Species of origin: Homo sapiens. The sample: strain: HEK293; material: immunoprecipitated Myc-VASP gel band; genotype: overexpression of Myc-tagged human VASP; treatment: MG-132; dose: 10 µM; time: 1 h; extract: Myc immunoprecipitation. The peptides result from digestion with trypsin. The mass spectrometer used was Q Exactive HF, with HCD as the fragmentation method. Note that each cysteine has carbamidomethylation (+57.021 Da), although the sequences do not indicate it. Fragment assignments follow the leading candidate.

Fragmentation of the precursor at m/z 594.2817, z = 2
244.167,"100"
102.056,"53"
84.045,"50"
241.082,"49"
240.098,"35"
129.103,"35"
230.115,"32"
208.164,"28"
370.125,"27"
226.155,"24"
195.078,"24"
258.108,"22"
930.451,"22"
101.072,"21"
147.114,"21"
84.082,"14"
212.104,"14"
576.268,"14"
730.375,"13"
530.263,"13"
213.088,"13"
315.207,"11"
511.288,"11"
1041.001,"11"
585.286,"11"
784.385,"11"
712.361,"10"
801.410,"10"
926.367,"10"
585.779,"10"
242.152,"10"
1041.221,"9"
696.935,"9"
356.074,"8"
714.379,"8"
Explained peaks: 147.114 y1, 244.167 y2, 315.207 y3, 730.375 y8, 801.410 y9, 930.451 y10, 258.108 b2, 129.103 y1-H2O, 226.155 y2-H2O, 511.288 y5-H2O, 712.361 y8-H2O, 784.385 y9-NH3, 240.098 b2-H2O, 241.082 b2-NH3, 370.125 b3-NH3, 101.072 a1, 230.115 a2, 585.286 precursor-H2O²⁺, 84.045 imm(E-H2O), 84.082 imm(K-NH3), 102.056 imm(E)
Candidate sequences:
  QEEASGGP[+15.9949]TAPK 0.70
  anything else 0.30